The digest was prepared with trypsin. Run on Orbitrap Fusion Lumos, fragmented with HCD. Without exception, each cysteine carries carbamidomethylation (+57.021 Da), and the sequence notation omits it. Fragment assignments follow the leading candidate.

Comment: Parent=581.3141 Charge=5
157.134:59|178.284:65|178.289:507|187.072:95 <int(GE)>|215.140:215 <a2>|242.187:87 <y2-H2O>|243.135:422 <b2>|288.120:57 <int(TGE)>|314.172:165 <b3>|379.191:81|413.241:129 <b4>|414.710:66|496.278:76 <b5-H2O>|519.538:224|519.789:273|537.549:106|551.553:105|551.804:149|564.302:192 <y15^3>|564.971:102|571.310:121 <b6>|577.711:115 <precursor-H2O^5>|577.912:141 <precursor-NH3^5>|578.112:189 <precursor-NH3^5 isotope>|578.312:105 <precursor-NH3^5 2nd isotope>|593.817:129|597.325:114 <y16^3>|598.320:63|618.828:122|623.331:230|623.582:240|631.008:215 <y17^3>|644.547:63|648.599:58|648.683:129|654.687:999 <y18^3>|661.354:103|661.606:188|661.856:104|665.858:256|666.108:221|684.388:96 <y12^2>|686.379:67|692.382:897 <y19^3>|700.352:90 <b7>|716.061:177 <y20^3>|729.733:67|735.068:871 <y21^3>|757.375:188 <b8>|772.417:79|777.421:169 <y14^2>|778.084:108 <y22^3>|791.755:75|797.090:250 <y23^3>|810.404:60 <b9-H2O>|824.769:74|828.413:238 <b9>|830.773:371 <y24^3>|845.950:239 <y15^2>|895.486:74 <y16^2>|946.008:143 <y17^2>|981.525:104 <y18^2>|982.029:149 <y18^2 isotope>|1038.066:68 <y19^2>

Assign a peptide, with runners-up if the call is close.
IEAVTGEGAIATVHADSDRLSEVAHLLK, probability 99%

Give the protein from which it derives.
Alanine--tRNA ligase (alaS, P00957), residues 695 to 722.

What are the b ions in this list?
b2, b3, b4, b6, b7, b8 and b9.

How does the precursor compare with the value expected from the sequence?
Referenced to the computed m/z of 581.3112, the error is +5.0 ppm.

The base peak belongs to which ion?
The signal at m/z 654.687 corresponds to y18^3, namely the last 18 residues (ATVHADSDRLSEVAHLLK), charge 3+.